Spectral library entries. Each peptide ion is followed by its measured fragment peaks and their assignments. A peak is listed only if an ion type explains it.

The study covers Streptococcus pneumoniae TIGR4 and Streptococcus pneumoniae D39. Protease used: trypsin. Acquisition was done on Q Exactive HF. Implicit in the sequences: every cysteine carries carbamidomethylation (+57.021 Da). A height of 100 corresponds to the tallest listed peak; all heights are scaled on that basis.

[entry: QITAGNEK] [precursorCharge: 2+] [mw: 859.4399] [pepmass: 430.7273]
• 619.297/50 = y6
• 567.284/16 = b6-H2O
• 518.257/32 = y5
• 447.223/81 = y4
• 421.720/27 = prec-H2O 2+
• 326.170/35 = b3-NH3
• 276.155/26 = y2
• 258.145/27 = y2-H2O
• 243.107/17 = internal-AGN
• 224.138/27 = b2-H2O
• 214.154/100 = a2
• 147.112/50 = y1
• 102.055/21 = immonium E
• 101.071/15 = a1
• 86.097/39 = immonium L/I
• 74.061/51 = immonium T
Reliability: very high